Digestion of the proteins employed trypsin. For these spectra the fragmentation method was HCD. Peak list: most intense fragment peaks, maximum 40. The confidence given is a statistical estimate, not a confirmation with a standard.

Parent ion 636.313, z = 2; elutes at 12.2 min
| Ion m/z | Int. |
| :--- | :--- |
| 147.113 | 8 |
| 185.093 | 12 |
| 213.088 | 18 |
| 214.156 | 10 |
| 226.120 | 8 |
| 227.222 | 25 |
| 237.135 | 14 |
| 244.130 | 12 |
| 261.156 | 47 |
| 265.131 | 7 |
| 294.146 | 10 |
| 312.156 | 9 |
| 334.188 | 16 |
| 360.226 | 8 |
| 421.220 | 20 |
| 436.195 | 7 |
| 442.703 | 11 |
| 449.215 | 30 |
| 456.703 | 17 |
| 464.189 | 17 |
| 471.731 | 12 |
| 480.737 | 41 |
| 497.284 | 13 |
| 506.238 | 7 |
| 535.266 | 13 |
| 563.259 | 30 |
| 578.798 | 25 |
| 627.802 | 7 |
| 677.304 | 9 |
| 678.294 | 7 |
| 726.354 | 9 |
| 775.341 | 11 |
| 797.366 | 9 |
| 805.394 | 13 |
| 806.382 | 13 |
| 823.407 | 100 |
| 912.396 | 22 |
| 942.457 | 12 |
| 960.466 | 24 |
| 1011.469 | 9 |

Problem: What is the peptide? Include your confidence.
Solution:
1. DPVHPNDHVNK (high)

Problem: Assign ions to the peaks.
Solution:
147.113	y1+
185.093	a2+
213.088	b2+
237.135	int VH
244.130	y2-NH3+
261.156	y2+
294.146	b3-H2O+
312.156	b3+
334.188	int PVH
360.226	y3+
421.220	a4+
449.215	b4+
456.703	b8++
464.189	int HPND
471.731	y8-H2O++
480.737	y8++
497.284	y4+
506.238	b9++
563.259	b10++
578.798	y10++
627.802	precursor-NH3++
677.304	int PNDHVN
726.354	y6+
775.341	b7+
805.394	y7-H2O+
806.382	y7-NH3+
823.407	y7+
912.396	b8+
942.457	y8-H2O+
960.466	y8+
1011.469	b9+

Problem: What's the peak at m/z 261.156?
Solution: The annotation at m/z 261.156 is y2+, which stands for the last 2 residues (NK), charge 1+.